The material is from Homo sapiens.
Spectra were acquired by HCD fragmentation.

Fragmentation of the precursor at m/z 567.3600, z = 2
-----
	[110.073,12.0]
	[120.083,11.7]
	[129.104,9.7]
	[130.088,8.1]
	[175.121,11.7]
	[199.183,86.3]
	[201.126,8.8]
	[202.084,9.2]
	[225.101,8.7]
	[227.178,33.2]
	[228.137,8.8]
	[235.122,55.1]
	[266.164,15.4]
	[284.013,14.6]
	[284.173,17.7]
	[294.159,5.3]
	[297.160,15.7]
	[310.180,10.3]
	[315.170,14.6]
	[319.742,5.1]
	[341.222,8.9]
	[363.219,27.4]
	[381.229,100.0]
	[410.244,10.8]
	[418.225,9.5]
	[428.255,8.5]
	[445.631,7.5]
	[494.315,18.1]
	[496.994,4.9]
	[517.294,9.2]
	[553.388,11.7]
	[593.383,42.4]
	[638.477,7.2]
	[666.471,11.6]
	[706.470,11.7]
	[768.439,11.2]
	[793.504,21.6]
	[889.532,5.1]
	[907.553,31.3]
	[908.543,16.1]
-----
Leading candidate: ILNSIVLPHK, 0.99
Mods: none
Theoretical neutral mass: 1132.6968 Da
Mass error: +7.6 ppm
Intensity explained: 79%
Bonds covered: 7 of 9
Source protein: Mannose-1-phosphate guanylyltransferase regulatory subunit alpha (GMPPA, Q96IJ6)
Position in protein: 399-408
Organism: Homo sapiens
Precursor neutral mass: 1132.705 Da
Stretches of unproven order: H9-K10
Annotated peaks: 284.173 = y2 | 381.229 = y3 | 494.315 = y4 | 593.383 = y5 | 706.470 = y6 | 793.504 = y7 | 907.553 = y8 | 227.178 = b2 | 341.222 = b3 | 428.255 = b4 | 129.104 = y1-H2O | 130.088 = y1-NH3 | 266.164 = y2-H2O | 363.219 = y3-H2O | 889.532 = y8-H2O | 410.244 = b4-H2O | 199.183 = a2 | 201.126 = internal SI | 202.084 = internal NS | 228.137 = internal LN | 235.122 = internal PH | 297.160 = internal LNS-H2O | 315.170 = internal LNS | 110.073 = immonium H